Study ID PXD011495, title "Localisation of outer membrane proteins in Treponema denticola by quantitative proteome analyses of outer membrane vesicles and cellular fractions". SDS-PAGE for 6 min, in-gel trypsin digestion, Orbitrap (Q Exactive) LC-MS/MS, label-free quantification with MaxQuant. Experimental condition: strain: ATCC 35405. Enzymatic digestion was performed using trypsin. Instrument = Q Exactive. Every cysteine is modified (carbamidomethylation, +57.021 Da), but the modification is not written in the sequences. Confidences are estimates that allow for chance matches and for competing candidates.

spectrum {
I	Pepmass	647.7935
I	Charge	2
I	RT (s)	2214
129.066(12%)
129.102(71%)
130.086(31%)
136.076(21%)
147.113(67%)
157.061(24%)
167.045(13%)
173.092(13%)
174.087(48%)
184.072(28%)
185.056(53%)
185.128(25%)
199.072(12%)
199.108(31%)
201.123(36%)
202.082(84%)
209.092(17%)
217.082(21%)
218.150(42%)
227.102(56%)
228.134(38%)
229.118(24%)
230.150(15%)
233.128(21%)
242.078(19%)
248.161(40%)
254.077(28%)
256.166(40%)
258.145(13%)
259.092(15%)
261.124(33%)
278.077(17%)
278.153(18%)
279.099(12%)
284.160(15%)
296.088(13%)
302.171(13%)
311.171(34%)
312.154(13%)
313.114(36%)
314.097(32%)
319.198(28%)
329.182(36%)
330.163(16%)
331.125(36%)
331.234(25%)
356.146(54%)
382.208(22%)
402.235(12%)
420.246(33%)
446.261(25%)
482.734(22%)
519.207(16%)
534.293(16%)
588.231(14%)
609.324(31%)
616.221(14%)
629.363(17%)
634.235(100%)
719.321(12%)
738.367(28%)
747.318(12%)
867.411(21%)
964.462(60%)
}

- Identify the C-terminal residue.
  That is lysine (K).

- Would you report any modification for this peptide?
  No reportable modification.

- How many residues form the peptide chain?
  Peptide length = 11 residues.

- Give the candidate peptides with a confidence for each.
  NSEPEEYDIAK
Probability: 99%
Other possibilities: none close

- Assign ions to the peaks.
  147.113: y1+, 218.150: y2+, 331.234: y3+, 446.261: y4+, 609.324: y5+, 738.367: y6+, 867.411: y7+, 964.462: y8+, 482.734: y8++, 202.082: b2+, 331.125: b3+, 129.102: y1-H2O+, 130.086: y1-NH3+, 201.123: y2-NH3+, 184.072: b2-H2O+, 185.056: b2-NH3+, 313.114: b3-H2O+, 314.097: b3-NH3+, 174.087: a2+, 356.146: internal EPE, 519.207: internal PEEY, 634.235: internal PEEYD, 747.318: internal PEEYDI, 136.076: imm. Y

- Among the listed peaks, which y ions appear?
  y1, y2, y3, y4, y5, y6, y7 and y8.

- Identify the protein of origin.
  Lon protease (lon, Q73PX5), residues 312 to 322.

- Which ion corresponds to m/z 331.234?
  m/z 331.234 is due to y3+, that is, the last 3 residues (IAK), charge 1+.

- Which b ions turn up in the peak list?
  b2 and b3.